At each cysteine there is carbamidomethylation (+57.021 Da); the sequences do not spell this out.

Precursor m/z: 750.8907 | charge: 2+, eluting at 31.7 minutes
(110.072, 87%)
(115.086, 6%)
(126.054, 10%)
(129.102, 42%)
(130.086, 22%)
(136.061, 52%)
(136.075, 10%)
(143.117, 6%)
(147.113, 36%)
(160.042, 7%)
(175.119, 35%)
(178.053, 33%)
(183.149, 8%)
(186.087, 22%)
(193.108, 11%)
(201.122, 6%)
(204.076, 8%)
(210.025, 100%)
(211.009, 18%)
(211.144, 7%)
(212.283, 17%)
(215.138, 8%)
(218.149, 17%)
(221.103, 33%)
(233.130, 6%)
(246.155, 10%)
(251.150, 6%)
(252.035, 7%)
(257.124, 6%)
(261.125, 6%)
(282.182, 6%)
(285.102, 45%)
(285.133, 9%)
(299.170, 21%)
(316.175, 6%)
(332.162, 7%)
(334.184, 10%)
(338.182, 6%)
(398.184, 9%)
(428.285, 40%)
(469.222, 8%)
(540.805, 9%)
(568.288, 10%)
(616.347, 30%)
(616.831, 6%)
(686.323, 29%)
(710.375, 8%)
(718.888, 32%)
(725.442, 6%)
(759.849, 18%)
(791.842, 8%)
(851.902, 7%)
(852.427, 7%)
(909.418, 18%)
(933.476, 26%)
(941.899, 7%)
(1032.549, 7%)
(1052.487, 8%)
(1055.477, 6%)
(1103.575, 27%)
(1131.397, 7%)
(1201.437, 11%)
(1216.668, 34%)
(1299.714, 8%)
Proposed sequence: HM[Oxidation]IAVTSETSPLAK
Estimated confidence: 0.50
Runners-up: HM[Oxidation]LAVTSETSPLAK (0.50)
Labelled peaks (best match):
110.072 → immonium H
129.102 → y1-H2O
130.086 → y1-NH3
147.113 → y1
201.122 → y2-NH3
218.149 → y2
221.103 → b2-CH4SO
282.182 → int. PLA
285.102 → b2
332.162 → int. M[Oxidation]IA
334.184 → b3-CH4SO
398.184 → b3
428.285 → y4
469.222 → b4
568.288 → b5
718.888 → precursor-CH4SO++
933.476 → y9
1032.549 → y10
1055.477 → b10-H2O
1103.575 → y11
1216.668 → y12
1299.714 → y13-CH4SO

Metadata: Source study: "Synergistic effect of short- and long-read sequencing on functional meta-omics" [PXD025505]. The study compares short-read, long-read and hybrid metagenomic assemblies for gene and protein prediction. For one human fecal sample from a healthy volunteer, metatranscriptomic and metaproteomic data were used to check the metagenome-based protein predictions. The single metaproteomic run is searched against the predicted protein databases. Sample details: organism: human gut metagenome; material: feces; clinical group: healthy; extract: protein fraction from sequential DNA/RNA/protein extraction, in-gel tryptic digest. Proteolytic enzyme: trypsin. Measurements were performed with Q Exactive HF as the instrument.